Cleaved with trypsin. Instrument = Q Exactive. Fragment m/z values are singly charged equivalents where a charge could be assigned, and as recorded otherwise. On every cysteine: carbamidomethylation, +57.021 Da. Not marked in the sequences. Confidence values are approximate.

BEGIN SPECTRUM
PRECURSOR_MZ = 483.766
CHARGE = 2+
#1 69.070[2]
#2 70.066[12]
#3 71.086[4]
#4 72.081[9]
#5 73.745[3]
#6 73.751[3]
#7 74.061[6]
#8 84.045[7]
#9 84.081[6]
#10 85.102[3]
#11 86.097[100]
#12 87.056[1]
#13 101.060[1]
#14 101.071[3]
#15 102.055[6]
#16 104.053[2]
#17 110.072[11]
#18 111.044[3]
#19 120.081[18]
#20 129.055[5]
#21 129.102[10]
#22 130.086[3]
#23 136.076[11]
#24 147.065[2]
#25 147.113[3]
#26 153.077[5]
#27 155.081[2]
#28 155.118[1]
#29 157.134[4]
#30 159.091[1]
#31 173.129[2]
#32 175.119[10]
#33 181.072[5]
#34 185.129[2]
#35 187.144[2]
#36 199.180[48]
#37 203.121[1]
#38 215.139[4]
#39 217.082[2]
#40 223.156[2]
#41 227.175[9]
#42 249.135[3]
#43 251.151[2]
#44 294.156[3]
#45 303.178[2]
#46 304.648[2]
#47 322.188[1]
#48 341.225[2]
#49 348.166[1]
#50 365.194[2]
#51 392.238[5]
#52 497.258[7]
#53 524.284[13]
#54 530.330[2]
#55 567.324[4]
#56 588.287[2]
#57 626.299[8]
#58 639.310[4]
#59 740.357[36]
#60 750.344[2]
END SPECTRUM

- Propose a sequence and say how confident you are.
  LITDTTFR (good)

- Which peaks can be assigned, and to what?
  {"175.119": "y1", "322.188": "y2", "524.284": "y4", "639.310": "y5", "740.357": "y6", "227.175": "b2", "199.180": "a2", "187.144": "int. IT-28", "215.139": "int. IT", "217.082": "int. TD", "74.061": "Imm-T", "86.097": "Imm-L/I", "120.081": "Imm-F"}